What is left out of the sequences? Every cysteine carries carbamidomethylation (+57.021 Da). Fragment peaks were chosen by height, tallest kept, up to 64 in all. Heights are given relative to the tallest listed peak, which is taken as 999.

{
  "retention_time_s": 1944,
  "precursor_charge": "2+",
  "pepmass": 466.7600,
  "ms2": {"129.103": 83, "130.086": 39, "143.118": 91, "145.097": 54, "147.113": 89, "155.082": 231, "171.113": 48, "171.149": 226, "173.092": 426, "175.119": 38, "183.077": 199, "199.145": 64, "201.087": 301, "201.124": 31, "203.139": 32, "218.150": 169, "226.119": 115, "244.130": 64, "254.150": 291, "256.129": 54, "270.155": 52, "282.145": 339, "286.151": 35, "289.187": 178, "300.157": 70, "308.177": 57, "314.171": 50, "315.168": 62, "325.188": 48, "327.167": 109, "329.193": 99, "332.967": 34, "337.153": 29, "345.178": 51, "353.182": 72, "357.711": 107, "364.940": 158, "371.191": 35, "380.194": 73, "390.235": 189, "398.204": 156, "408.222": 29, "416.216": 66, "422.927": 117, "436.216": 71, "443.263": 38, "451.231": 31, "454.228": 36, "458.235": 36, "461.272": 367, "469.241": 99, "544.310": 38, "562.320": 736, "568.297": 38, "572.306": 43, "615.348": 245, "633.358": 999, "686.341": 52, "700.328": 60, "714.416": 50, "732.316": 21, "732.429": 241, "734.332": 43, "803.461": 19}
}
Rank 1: EAVATATAAK
Probability: 0.90
Competing matches: none
Modifications: none | Theoretical neutral mass: 931.4975 Da | Measured neutral mass: 931.505 Da | Order not shown by the fragments: none
Marked peaks:
147.113 y1
218.150 y2
289.187 y3
390.235 y4
461.272 y5
562.320 y6
633.358 y7
732.429 y8
803.461 y9
201.087 b2
300.157 b3
371.191 b4
129.103 y1-H2O
130.086 y1-NH3
201.124 y2-NH3
443.263 y5-H2O
544.310 y6-H2O
615.348 y7-H2O
308.177 y7-H2O++
714.416 y8-H2O
357.711 y8-H2O++
183.077 b2-H2O
282.145 b3-H2O
353.182 b4-H2O
454.228 b5-H2O
173.092 a2
143.118 internal AV-CO
171.113 internal AV
226.119 internal ATA-H2O
244.130 internal ATA
315.168 internal ATAA
345.178 internal ATAT

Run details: This one is from Homo sapiens. Enzyme: trypsin. MS/MS fragmentation: HCD.